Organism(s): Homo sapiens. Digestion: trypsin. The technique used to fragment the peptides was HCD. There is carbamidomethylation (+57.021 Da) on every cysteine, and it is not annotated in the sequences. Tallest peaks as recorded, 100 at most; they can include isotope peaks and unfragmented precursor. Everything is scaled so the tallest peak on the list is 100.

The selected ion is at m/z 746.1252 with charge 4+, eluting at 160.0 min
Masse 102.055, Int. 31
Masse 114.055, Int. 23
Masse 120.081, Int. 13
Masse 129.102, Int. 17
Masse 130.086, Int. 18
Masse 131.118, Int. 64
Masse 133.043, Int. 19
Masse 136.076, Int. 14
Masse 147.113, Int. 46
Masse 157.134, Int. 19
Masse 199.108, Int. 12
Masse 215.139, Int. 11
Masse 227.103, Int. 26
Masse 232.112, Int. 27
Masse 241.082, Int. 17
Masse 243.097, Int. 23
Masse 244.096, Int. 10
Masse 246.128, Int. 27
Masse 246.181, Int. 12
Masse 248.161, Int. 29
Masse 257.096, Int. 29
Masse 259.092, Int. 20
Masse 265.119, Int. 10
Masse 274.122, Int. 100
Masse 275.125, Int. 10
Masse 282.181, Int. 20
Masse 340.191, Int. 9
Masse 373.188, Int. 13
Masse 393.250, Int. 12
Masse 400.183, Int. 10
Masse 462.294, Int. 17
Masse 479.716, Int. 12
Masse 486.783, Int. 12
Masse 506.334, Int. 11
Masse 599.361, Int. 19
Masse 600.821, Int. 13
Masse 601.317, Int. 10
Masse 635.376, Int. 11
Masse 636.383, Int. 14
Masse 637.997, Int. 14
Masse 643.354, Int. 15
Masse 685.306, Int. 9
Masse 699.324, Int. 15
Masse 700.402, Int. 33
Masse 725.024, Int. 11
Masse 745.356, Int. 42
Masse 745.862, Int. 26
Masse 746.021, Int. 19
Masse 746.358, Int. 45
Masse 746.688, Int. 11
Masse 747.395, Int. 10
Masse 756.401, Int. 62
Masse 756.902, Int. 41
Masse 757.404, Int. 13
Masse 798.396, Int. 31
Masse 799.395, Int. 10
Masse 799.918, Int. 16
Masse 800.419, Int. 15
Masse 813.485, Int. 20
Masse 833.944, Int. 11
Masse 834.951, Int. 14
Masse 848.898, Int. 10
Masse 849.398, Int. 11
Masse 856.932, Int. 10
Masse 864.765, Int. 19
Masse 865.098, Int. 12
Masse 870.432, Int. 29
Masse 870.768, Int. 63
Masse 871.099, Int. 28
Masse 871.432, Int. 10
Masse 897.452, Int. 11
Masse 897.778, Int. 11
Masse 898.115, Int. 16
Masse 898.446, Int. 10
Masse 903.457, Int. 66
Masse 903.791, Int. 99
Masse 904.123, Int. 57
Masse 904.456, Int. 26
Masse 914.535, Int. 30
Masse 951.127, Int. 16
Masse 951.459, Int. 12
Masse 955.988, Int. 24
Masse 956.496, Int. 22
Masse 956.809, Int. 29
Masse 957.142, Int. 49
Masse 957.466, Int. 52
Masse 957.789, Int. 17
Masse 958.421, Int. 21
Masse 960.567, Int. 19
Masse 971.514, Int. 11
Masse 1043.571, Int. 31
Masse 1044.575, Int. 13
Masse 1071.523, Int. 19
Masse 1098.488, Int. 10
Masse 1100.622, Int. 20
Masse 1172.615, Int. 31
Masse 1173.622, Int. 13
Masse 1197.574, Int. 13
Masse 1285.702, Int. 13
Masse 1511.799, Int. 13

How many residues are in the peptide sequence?
26 residues in total.

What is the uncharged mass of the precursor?
2980.472 Da; that is (m/z − 1.00728) times 4.

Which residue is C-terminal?
K, lysine.

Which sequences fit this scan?
* ICVGCPRDIPTNSPELEETLTHTITK (99%)

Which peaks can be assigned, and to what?
102.055 = imm(E) | 129.102 = y1-H2O | 130.086 = y1-NH3 | 133.043 = imm(C(cam)) | 147.113 = y1 | 199.108 = internal PT | 215.139 = internal TL | 227.103 = internal PE | 241.082 = internal EE-H2O | 246.128 = a2 | 248.161 = y2 | 259.092 = internal EE | 274.122 = b2 | 275.125 = b2 isotope | 373.188 = b3 | 400.183 = internal PTNS | 462.294 = y4 | 479.716 = b8^2 | 599.361 = y5 | 643.354 = y11^2 | 699.324 = internal PELEET | 700.402 = y6 | 756.401 = y13^2 | 756.902 = y13^2 isotope | 757.404 = y13^2 2nd isotope | 799.918 = y14^2 | 800.419 = y14^2 isotope | 813.485 = y7 | 848.898 = b15^2 | 849.398 = b15^2 isotope | 856.932 = y15^2 | 870.432 = y23^3 | 870.768 = y23^3 isotope | 871.099 = y23^3 2nd isotope | 871.432 = y23^3 3rd isotope | 903.457 = y24^3 | 903.791 = y24^3 isotope | 904.123 = y24^3 2nd isotope | 904.456 = y24^3 3rd isotope | 914.535 = y8 | 955.988 = y17^2 | 956.496 = y17^2 isotope | 956.809 = y25^3 | 957.142 = y25^3 isotope | 958.421 = b8 | 1043.571 = y9 | 1044.575 = y9 isotope | 1071.523 = b9 | 1172.615 = y10 | 1173.622 = y10 isotope | 1285.702 = y11 | 1511.799 = y13